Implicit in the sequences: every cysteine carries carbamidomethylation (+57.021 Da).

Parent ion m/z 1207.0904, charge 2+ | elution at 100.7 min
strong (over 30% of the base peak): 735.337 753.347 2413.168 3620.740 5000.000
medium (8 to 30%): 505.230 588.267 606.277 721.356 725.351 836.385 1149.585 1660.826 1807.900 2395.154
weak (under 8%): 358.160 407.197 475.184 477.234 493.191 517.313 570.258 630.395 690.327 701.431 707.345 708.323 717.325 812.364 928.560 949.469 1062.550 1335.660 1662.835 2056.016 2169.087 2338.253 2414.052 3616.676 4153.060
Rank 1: EDLFTFPLDWSLLDSNLMEK - 0.99
Modifications: none | Formula: C111H165N23O35S | Calculated monoisotopic mass: 2412.1559 Da | Precursor error: +4.3 ppm | Precursor neutral mass: 2412.166 Da | Stretches of unproven order: E1-D2, P7-D9, S15-L17, M18-K20
Ions assigned:
407.197 → y3
721.356 → y6
836.385 → y7
949.469 → y8
1062.550 → y9
1149.585 → y10
1335.660 → y11
1660.826 → y14
1807.900 → y15
2056.016 → y17
2169.087 → y18
358.160 → b3
505.230 → b4
606.277 → b5
753.347 → b6
588.267 → b5-H2O
735.337 → b6-H2O
477.234 → a4
725.351 → a6
2413.168 → parent
Likely interfering peptide: FVECYIAEQNMVQVAIGIATR [z=2] - y5 517.313, y6 630.395, y7 701.431, b6 812.364, y9 928.560

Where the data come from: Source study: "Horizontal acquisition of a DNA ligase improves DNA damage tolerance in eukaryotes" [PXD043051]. Derived from Adineta vaga. Recorded for this sample: material: whole animal soluble protein extract. Protease: trypsin. Instrument | timsTOF Pro.